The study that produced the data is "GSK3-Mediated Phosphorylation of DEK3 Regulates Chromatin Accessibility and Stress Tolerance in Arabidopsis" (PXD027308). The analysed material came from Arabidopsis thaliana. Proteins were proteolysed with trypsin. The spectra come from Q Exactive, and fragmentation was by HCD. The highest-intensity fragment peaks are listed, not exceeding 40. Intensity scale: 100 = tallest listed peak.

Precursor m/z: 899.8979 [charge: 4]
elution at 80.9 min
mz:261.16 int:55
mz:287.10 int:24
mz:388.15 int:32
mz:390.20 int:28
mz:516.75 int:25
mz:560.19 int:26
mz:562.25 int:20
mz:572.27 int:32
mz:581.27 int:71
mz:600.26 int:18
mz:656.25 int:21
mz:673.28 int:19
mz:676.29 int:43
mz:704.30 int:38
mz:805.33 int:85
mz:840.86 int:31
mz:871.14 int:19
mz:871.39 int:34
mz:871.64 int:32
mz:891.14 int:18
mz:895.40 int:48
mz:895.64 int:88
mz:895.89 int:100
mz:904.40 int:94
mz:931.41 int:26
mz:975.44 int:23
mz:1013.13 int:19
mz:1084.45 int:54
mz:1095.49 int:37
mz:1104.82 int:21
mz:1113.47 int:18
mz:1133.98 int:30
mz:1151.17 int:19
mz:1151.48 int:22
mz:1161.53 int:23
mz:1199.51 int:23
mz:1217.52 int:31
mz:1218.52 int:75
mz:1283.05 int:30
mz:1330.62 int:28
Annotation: 261.16: y2 +NK; 390.20: y3 +E; 562.25: y5 +GD; 676.29: y6 +N; 805.33: y7 +E; 904.40: y8 +V; 516.75: y9^2 +K; 1161.53: y10 +E; 581.27: y10^2; 704.30: y12^2 +MD; 840.86: y15^2 +GTD; 1084.45: y19^2; 1133.98: y20^2 +V; 975.44: y26^3; 1013.13: y27^3 +I; 871.14: y32^4; 287.10: b3 +DGN; 388.15: b4 +T; 560.19: b6 +GD; 673.28: b7 +I; 1217.52: b12; 1330.62: b13 +L; 1095.49: b21^2; 1218.52: b23^2 +MD; 1283.05: b24^2 +E; 931.41: b26^3 +KV; 572.27: y10-18^2; 895.89: y16-18^2; 656.25: b7-17; 1199.51: b12-18; 600.26: b12-18^2; 895.40: p-18^4; 895.64: p-17^4; 871.39: y32^4 M+1; 871.64: y32^4 M+2
Sequences that fit:
#1 DGNTGDIKEEGTLVDEDKGTDMDEKVENGDENK (prob. 0.99)
Chemical formula: C143H230N40O66S | Calculated mass: 3595.5592 Da | Bond coverage: 18 of 32 | Neutral mass: 3595.562 Da | Order not fixed by the main ion series: G2-N3, G5-D6, K8-T12, D15-K18, G19-D21, M22-D23, G29-D30, N32-K33